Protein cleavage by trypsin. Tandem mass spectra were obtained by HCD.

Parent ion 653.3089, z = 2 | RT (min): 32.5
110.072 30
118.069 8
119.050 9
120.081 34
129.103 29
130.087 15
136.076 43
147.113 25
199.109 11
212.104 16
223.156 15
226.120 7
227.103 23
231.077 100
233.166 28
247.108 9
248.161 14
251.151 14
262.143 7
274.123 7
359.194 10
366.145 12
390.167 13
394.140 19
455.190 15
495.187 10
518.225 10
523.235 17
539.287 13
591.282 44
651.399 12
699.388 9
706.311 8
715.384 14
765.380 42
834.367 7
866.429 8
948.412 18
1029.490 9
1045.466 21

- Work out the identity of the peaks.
  147.113 y1 +K | 262.143 y2 +D | 591.282 y5 +PTM | 706.311 y6 +D | 834.367 y7 +Q | 948.412 y8 +N | 1045.466 y9 +P | 523.235 y9²⁺ | 129.103 y1-H2O | 130.087 y1-NH3 | 233.166 a2 | 455.190 int PNQD | 120.081 imm(F)

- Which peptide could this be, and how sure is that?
  LFPNQDPTMDK 99%

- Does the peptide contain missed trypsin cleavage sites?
  Zero missed sites.